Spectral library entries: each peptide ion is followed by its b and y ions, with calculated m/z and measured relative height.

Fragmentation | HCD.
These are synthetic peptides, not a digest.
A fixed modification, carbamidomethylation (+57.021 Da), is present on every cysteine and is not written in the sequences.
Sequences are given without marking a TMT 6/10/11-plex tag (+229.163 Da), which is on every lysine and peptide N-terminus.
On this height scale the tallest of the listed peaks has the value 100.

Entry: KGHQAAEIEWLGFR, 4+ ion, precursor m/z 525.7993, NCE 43
[175.119,46] "y1"
[261.174,3] "b3^3+"
[294.218,4] "b1^2+"
[303.861,33] "b4^3+"
[322.187,6] "y2"
[322.728,6] "b2^2+"
[327.540,23] "b5^3+"
[351.219,5] "b6^3+"
[379.209,57] "y3"
[391.258,82] "b3^2+"
[394.233,4] "b7^3+"
[455.287,67] "b4^2+"
[490.806,71] "b5^2+"
[492.293,44] "y4"
[587.428,3] "b1"
[590.846,100] "b7^2+"
[644.450,2] "b2"
[647.388,11] "b8^2+"
[678.372,32] "y5"
[711.909,10] "b9^2+"
[781.508,5] "b3"
[807.415,17] "y6"
[920.499,4] "y7"
[1049.542,2] "y8"
[1120.579,1] "y9"

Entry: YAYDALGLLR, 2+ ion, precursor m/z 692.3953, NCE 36
[175.119,74] "y1"
[288.203,6] "y2"
[393.234,40] "b1"
[401.287,3] "y3"
[458.309,7] "y4"
[464.271,26] "b2"
[571.393,5] "y5"
[627.334,11] "b3"
[642.430,100] "y6"
[742.361,72] "b4"
[757.457,9] "y7"
[813.398,34] "b5"
[920.520,11] "y8"
[926.482,12] "b6"
[983.504,37] "b7"
[991.557,20] "y9"
[1096.588,12] "b8"
[1209.672,6] "b9"

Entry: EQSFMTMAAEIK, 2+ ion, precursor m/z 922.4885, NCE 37
[359.213,69] "b1"
[376.276,100] "y1"
[487.271,48] "b2"
[489.360,52] "y2"
[574.303,45] "b3"
[618.402,32] "y3"
[689.440,43] "y4"
[721.372,77] "b4"
[760.477,38] "y5"
[852.412,52] "b5"
[891.517,29] "y6"
[953.460,45] "b6"
[992.565,43] "y7"
[1084.500,26] "b7"
[1155.538,35] "b8"
[1226.575,25] "b9"
[1270.674,18] "y9"
[1355.617,30] "b10"

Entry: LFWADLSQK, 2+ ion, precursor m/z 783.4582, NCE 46
[343.254,100] "b1"
[376.276,28] "y1"
[490.323,57] "b2"
[504.334,12] "y2"
[591.366,18] "y3"
[676.402,14] "b3"
[704.450,14] "y4"
[747.439,6] "b4"
[819.477,6] "y5"
[862.466,35] "b5"
[890.514,5] "y6"
[975.550,3] "b6"
[1076.594,2] "y7"

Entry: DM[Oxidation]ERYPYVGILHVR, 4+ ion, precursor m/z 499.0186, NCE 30
[175.119,13] "y1"
[206.127,24] "y3^2+"
[262.669,28] "y4^2+"
[274.187,17] "y2"
[319.211,6] "y5^2+"
[345.197,7] "b1"
[347.722,14] "y6^2+"
[389.192,6] "b4^2+"
[397.256,4] "y7^2+"
[411.246,72] "y3"
[458.266,1] "y11^3+"
[470.723,48] "b5^2+"
[519.250,3] "b6^2+"
[524.330,64] "y4"
[527.314,2] "y9^2+"
[550.292,1] "y13^3+"
[573.962,2] "b12^3+"
[600.781,88] "b7^2+"
[608.846,1] "y10^2+"
[621.275,1] "b3"
[637.414,9] "y5"
[650.316,13] "b8^2+"
[678.826,100] "b9^2+"
[694.436,38] "y6"
[735.368,36] "b10^2+"
[791.910,8] "b11^2+"
[793.504,4] "y7"

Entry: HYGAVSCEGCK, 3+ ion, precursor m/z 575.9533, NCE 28
[268.657,11] "y2^2+"
[294.161,11] "b3^2+"
[329.679,41] "b4^2+"
[376.276,39] "y1"
[379.213,40] "b5^2+"
[422.729,33] "b6^2+"
[441.704,12] "y5^2+"
[502.745,12] "b7^2+"
[536.306,21] "y2"
[567.266,32] "b8^2+"
[570.273,15] "y8^2+"
[593.328,100] "y3"
[595.777,14] "b9^2+"
[658.351,33] "b4"
[722.370,41] "y4"
[757.419,44] "b5"
[844.451,15] "b6"
[882.401,14] "y5"
[969.433,22] "y6"

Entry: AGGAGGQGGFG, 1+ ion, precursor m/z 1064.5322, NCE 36
[223.108,7] "y2"
[280.129,1] "y3"
[301.207,91] "b1"
[337.151,3] "y4"
[358.229,55] "b2"
[415.250,100] "b3"
[465.209,3] "y5"
[486.287,91] "b4"
[522.231,1] "y6"
[543.309,74] "b5"
[579.252,1] "y7"
[600.330,76] "b6"
[728.389,68] "b7"
[764.332,3] "y10"
[785.410,39] "b8"
[842.432,38] "b9"
[989.500,11] "b10"